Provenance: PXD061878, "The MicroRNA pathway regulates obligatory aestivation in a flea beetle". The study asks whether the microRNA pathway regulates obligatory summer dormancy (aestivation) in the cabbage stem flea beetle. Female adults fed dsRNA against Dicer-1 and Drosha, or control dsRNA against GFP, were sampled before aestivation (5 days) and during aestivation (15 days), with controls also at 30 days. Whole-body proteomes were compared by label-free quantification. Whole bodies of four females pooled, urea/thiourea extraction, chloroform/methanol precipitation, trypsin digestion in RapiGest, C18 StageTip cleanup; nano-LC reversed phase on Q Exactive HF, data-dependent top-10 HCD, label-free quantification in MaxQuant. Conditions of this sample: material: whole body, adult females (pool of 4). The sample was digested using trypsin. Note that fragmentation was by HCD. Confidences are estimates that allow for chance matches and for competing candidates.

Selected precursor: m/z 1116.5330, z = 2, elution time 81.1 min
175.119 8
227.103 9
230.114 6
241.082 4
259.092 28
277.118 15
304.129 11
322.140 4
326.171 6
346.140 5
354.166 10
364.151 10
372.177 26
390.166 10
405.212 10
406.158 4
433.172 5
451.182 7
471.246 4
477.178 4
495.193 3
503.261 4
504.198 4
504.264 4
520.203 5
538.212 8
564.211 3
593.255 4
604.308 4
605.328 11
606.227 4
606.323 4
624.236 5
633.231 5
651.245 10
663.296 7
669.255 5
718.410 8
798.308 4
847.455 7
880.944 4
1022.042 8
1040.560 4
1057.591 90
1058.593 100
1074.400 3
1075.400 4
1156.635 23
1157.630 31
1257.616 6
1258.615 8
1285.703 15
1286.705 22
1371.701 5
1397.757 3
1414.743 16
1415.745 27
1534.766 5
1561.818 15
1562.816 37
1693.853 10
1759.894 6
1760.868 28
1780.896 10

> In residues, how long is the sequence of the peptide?
19 amino acid residues.

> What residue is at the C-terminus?
R (arginine).

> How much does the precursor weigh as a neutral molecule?
Result 2231.051 Da; calc: (m/z − 1.00728) × 2.

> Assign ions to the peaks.
- 175.119: y1
- 405.212: y3
- 605.328: y5
- 718.410: y6
- 847.455: y7
- 1057.591: y9
- 1285.703: y11
- 322.140: b3
- 451.182: b4
- 538.212: b5
- 1040.560: y9-NH3
- 304.129: b3-H2O
- 433.172: b4-H2O
- 520.203: b5-H2O
- 326.171: int. EVP
- 346.140: int. SFE-H2O
- 364.151: int. SFE
- 1058.593: y9 iso1
- 1286.705: y11 iso1

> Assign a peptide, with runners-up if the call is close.
SSFESM(+15.99)FDEVPIELTVTER
Confidence: 90%
Alternatives: nothing close

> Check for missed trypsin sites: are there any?
No missed cleavages.

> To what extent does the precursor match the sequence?
Calculated m/z 1116.5225 implies an error of +9.4 ppm.

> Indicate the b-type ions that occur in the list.
b3, b4 and b5.

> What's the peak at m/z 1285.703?
The peak at m/z 1285.703 belongs to y11, i.e. the last 11 residues (EVPIELTVTER), charge 1+.